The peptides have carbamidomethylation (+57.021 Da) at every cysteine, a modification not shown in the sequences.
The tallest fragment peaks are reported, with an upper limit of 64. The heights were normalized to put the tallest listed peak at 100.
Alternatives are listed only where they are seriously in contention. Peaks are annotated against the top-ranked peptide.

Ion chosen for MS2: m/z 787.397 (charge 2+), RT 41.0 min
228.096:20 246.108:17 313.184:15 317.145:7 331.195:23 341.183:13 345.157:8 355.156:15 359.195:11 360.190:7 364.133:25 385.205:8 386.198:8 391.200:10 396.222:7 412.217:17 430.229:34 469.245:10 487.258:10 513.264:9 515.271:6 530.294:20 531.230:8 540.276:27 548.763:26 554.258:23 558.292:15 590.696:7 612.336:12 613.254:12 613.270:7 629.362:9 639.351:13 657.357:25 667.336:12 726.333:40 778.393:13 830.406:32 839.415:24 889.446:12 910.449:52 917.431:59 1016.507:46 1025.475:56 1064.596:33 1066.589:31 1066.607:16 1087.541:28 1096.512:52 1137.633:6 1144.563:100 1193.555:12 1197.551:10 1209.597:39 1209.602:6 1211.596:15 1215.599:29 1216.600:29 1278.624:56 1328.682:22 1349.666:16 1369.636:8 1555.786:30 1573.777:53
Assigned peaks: y3 +TDR = 391.20 | y4 +Y = 554.26 | y5 +L = 667.34 | y6 +Y = 830.41 | y7 +S = 917.43 | y8 +V = 1016.51 | y9 +A = 1087.54 | y10 +G = 1144.56 | y11 +A = 1215.60 | y12 +I = 1328.68 | b3 +SGT = 246.11 | b4 +I = 359.20 | b5 +A = 430.23 | b6 +G = 487.26 | b7 +A = 558.29 | b8 +V = 657.36 | b3-H2O = 228.10 | b4-H2O = 341.18 | b5-H2O = 412.22 | b6-H2O = 469.25 | b7-H2O = 540.28 | b8-H2O = 639.35 | b10-H2O = 889.45 | a4 = 331.20 | a7 = 530.29 | a8 = 629.36 | p-H2O^2+ = 778.39 | p = 1573.78 | y11 13C = 1216.60
Top candidate: SGTIAGAVSYLYTDR (0.99)
Mods: none; Formula: C69H108N18O24; Share of listed intensity explained: 52%; Bonds covered: 10 of 14; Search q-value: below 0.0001; Species: Caulobacter vibrioides; Neutral mass: 1572.779 Da

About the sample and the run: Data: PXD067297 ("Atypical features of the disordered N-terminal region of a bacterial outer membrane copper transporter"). Species: Caulobacter vibrioides NA1000. Sample conditions: strain: NA1000; medium: PYE. Digestion of the proteins employed trypsin. What were the spectra measured on? timsTOF Pro.